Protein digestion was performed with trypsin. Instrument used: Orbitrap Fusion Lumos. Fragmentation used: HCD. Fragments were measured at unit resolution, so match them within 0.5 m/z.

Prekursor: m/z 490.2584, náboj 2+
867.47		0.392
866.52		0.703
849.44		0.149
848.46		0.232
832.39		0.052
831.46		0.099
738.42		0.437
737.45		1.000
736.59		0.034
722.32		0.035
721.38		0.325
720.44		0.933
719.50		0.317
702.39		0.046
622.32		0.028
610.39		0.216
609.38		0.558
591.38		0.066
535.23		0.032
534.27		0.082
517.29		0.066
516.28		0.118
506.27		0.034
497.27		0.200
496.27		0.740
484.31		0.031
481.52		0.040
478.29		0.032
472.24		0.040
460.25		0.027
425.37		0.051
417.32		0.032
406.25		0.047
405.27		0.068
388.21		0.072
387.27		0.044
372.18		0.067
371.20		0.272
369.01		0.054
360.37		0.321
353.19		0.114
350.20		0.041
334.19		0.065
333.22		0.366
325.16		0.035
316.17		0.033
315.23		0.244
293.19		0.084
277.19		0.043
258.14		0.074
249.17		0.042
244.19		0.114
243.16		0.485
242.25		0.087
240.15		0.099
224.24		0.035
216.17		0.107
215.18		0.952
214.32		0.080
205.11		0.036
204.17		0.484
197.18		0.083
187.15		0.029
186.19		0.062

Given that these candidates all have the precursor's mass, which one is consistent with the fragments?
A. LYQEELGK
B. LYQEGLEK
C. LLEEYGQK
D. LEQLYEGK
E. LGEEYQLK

D, i.e. LEQLYEGK.

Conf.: 99%
Labelled peaks: 186.19: y2-H2O, 204.17: y2, 215.18: a2, 243.16: b2, 315.23: y3-H2O, 333.22: y3, 353.19: b3-H2O, 371.20: b3, 372.18: b3 13C, 478.29: y4-H2O, 484.31: b4, 496.27: y4, 497.27: y4 13C, 591.38: y5-H2O, 609.38: y5, 610.39: y5 13C, 737.45: y6, 738.42: y6 13C, 848.46: y7-H2O, 866.52: y7, 867.47: y7 13C